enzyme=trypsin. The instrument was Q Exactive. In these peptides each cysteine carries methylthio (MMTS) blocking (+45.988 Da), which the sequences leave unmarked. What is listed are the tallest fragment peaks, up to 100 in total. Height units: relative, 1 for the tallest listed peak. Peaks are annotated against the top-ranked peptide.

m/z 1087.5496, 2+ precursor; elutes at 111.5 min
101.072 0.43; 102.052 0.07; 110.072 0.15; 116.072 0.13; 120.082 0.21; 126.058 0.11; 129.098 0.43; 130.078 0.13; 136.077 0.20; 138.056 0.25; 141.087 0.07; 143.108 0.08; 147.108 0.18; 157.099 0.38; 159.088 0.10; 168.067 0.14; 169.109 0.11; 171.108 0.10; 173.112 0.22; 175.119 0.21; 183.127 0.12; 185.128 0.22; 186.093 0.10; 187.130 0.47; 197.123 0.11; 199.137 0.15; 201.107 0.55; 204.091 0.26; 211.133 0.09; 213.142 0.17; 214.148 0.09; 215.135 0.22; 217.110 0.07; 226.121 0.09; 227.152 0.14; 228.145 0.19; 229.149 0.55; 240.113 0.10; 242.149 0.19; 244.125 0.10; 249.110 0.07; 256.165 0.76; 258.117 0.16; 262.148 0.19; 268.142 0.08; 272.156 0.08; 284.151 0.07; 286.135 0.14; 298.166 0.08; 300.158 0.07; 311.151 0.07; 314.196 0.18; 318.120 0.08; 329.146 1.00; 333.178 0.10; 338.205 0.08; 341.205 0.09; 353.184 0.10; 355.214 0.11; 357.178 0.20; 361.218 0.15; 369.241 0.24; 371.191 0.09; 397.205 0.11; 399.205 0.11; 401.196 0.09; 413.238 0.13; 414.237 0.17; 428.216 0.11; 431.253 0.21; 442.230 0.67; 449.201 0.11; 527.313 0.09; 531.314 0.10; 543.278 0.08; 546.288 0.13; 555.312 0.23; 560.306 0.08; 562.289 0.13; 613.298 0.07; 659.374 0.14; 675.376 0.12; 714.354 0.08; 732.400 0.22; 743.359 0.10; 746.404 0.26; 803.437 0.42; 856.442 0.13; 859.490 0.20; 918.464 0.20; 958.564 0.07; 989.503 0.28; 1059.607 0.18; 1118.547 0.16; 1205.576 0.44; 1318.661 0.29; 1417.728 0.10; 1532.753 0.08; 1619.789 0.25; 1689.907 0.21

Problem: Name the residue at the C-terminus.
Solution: Arginine (R).

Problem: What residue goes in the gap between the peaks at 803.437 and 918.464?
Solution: The residue mass of aspartate (D) is 115.027, which matches the gap of 115.027.

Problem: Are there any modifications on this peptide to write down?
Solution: No, none to report.

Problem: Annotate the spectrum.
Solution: 175.12 [y1]; 262.15 [y2]; 361.22 [y3]; 675.38 [y7]; 732.40 [y8]; 803.44 [y9]; 918.46 [y10]; 989.50 [y11]; 1118.55 [y12]; 1205.58 [y13]; 1318.66 [y14]; 1417.73 [y15]; 1532.75 [y16]; 1619.79 [y17]; 329.15 [b3]; 442.23 [b4]; 555.31 [b5]; 856.44 [b8]; 414.24 [a4]; 353.18 [internal EQL-H2O]; 371.19 [internal EQL]; 101.07 [Q immonium]

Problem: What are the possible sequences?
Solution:
  AEQLISDVLSEADAGGSGIVSR (99%)

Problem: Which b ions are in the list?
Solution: b3, b4, b5 and b8.

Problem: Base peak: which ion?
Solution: m/z 329.146 is due to b3, that is, the first 3 residues (AEQ), charge 1+.

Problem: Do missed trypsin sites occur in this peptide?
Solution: No site was missed.

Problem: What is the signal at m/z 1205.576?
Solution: The m/z 1205.576 peak is y13, meaning the last 13 residues (SEADAGGSGIVSR), charge 1+.